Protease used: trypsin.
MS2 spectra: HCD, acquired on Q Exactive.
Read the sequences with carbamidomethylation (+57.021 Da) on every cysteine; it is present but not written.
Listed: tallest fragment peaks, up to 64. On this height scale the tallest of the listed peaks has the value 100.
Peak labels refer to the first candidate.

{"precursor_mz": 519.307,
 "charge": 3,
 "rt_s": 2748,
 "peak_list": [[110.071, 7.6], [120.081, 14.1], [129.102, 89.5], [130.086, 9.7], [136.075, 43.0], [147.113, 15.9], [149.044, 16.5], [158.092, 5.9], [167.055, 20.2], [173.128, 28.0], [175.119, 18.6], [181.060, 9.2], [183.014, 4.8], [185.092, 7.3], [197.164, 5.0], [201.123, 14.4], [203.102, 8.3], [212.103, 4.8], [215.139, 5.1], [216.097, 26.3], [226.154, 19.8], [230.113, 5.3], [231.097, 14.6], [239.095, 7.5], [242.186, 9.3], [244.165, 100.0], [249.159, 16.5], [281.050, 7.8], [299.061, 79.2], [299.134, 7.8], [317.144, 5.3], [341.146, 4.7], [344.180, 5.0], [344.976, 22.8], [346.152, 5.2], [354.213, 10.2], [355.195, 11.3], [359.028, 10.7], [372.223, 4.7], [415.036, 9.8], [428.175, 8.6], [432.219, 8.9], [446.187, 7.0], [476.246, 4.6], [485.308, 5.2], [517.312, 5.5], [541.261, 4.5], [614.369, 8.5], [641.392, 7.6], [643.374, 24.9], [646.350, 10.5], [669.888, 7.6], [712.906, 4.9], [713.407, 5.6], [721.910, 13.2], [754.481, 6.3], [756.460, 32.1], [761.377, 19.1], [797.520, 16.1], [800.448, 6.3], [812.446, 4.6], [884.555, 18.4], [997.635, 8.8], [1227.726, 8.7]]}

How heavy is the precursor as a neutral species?
The neutral mass is 1554.899 Da, from (m/z − 1.00728) × 3.

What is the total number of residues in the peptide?
14 residues.

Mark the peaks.
147.113 y1 +K, 244.165 y2 +P, 372.223 y3 +Q, 485.308 y4 +L, 643.374 y6 +GT, 756.460 y7 +L, 884.555 y8 +K, 997.635 y9 +L, 1227.726 y11 +TE, 614.369 y11(2+), 721.910 y13(2+) +SQ, 201.123 b2 +IS, 800.448 b7, 129.102 y1-H2O, 130.086 y1-NH3, 226.154 y2-H2O, 354.213 y3-H2O, 355.195 y3-NH3, 669.888 y12-NH3(2+), 712.906 y13-H2O(2+), 713.407 y13-NH3(2+), 541.261 b5-H2O, 173.128 a2, 299.134 int. SQT-H2O, 317.144 int. SQT, 344.180 int. TEL, 446.187 int. SQTE

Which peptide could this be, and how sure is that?
#1 ISQTELKLGTLQPK (near certain, 99%)

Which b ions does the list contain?
b2 and b7.

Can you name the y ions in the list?
y1, y2, y3, y4, y6, y7, y8, y9, y11 and y13.

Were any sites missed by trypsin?
Missed after K7; count 1.